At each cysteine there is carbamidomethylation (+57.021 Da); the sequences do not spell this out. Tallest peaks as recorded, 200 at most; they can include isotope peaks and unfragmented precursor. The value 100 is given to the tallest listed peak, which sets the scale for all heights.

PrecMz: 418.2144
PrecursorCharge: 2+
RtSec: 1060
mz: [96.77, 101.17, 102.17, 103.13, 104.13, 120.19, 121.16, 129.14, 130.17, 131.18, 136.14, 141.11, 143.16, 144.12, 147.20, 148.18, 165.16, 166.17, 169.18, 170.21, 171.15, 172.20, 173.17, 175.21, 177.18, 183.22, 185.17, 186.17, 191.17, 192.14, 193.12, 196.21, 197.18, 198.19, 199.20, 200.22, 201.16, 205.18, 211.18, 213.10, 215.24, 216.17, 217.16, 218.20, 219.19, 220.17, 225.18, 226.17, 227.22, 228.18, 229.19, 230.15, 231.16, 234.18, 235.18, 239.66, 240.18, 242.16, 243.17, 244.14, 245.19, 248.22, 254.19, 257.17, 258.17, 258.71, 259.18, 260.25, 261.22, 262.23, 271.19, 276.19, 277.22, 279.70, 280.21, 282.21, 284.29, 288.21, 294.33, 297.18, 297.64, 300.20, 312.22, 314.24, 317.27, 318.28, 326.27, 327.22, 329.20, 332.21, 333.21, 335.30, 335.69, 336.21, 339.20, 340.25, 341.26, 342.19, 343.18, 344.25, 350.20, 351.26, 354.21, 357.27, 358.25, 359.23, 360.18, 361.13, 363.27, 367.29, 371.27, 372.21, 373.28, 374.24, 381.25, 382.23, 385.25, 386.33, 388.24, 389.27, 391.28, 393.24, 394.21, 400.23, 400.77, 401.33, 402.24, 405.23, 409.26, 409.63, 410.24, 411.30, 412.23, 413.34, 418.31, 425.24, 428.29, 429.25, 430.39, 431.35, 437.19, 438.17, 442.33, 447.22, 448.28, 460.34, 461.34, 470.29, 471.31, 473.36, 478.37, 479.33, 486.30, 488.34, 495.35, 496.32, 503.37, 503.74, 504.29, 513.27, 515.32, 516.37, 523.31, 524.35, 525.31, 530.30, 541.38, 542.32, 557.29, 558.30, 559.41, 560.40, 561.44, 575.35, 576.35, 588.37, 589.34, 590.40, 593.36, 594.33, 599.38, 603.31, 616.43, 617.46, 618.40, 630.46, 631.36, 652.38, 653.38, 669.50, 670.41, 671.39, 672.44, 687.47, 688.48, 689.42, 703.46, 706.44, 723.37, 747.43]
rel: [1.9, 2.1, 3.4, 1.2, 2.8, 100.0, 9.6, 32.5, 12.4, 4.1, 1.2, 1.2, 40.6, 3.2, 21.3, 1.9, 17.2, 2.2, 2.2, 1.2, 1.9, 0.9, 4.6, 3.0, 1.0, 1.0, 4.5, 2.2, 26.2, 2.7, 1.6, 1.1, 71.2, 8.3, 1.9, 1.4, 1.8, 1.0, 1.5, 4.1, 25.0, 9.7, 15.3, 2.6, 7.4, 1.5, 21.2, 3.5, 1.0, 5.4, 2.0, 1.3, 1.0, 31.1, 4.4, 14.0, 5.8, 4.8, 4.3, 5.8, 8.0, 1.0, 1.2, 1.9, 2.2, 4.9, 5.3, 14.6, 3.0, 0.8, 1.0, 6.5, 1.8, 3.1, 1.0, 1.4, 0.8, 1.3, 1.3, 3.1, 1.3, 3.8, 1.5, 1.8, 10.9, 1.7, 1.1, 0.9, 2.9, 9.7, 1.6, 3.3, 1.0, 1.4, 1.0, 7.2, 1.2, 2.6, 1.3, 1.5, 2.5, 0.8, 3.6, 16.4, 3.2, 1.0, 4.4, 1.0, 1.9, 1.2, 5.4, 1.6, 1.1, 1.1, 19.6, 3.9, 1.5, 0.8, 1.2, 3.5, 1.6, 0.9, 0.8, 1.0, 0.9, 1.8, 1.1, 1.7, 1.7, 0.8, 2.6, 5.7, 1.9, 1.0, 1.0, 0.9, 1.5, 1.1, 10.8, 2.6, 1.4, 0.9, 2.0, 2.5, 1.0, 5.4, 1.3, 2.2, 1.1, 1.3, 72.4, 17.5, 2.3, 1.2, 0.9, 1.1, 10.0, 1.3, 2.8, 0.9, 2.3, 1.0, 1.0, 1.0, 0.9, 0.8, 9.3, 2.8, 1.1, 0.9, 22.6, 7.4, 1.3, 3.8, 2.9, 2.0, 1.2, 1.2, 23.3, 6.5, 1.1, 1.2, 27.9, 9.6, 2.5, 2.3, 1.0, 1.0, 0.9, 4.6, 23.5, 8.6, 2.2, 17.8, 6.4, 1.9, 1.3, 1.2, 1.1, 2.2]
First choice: EIDPFSK (prob. 99%)
Formula: C38H58N8O13
Monoisotopic mass: 834.4123 Da
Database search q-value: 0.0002
Protein: Carboxypeptidase regulatory-like domain-containing protein (Nmar_1329, A9A2I6)
Species: Nitrosopumilus maritimus
Precursor neutral mass: 834.414 Da
Order not shown by the fragments: E1-I2
Peak annotations: 102.17 (a1), 120.19 (F immonium), 129.14 (y1-H2O), 147.20 (y1), 215.24 (a2), 217.16 (y2-NH3), 225.18 (b2-H2O), 234.18 (y2), 239.66 (y4++), 340.25 (b3-H2O), 381.25 (y3), 382.23 (y3 iso1), 460.34 (y4-H2O), 461.34 (y4-H2O iso1), 478.37 (y4), 479.33 (y4 iso1), 575.35 (y5-H2O), 593.36 (y5), 594.33 (y5 iso1)

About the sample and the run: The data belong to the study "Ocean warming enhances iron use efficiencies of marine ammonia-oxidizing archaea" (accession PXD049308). Species sampled: Nitrosopumilus maritimus SCM1. Experimental condition: strain: SCM1; material: whole cells; medium: trace metal clean medium with 1 mM ammonia. The peptides come from proteins digested with trypsin. The mass spectrometer was Orbitrap Fusion. MS2 resolution: low (0.5 m/z tolerance).